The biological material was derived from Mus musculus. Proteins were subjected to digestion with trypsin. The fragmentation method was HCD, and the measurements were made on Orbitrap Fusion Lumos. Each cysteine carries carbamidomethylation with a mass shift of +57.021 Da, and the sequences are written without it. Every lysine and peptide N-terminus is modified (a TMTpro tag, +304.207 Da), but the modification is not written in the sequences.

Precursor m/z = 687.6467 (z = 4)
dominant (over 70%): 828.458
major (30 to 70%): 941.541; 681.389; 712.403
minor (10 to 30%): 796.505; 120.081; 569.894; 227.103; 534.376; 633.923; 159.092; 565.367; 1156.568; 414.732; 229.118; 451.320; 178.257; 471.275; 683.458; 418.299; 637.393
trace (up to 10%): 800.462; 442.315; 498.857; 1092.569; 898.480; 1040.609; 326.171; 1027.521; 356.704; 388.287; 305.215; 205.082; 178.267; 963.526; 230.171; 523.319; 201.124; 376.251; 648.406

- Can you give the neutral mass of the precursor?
  It comes to 2746.558 Da, via (m/z − 1.00728) × 4.

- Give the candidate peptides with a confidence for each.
  LFM(+15.99)WEEPEVQAALKK, very strong, 99%

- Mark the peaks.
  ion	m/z
imm(F)	120.081
imm(W)	159.092
EV-CO internal	201.124
EP internal	227.103
EV internal	229.118
cleaved tag	305.215
PEV internal	326.171
b1	418.299
y2++	442.315
y1	451.320
y3++	498.857
y4++	534.376
b2	565.367
y5++	569.894
y6++	633.923
b3-CH4SO	648.406
y7++	683.458
b3	712.403
y9++	796.505
b4	898.480
b5-CH4SO	963.526
b5	1027.521
b6-CH4SO	1092.569
b6	1156.568